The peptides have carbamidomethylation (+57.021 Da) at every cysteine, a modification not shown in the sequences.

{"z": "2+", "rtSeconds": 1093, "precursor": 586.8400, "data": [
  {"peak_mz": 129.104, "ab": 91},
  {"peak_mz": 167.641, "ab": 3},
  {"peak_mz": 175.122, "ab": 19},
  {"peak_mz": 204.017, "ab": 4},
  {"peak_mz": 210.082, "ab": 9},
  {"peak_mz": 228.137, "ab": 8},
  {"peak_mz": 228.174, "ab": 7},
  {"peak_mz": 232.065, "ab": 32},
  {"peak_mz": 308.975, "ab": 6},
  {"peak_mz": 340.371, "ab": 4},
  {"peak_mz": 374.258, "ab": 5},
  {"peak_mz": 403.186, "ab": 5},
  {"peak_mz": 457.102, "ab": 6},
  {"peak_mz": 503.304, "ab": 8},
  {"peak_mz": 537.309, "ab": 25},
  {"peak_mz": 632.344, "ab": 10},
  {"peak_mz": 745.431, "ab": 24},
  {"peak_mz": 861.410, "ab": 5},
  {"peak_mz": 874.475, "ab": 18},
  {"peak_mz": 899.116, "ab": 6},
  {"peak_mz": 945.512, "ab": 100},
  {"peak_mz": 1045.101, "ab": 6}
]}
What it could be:
- VKAELEEAKR (prob. 99%)
Molecular formula: C50H89N15O17
Calculated monoisotopic mass: 1171.6561 Da
Precursor mass error: +8.0 ppm
Source protein: Testis-specific protein TEX28 (TEX28, O15482)
Protein positions: 205-214
Species: Homo sapiens
Observed mass: 1171.665 Da
Peak labels: y1 = 175.122, b2 = 228.174, y3 = 374.258, y4 = 503.304, y9++ = 537.309, y5 = 632.344, y6 = 745.431, y7 = 874.475, y8 = 945.512

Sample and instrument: The sample was taken from Homo sapiens. Enzyme: trypsin. Dissociation method: HCD.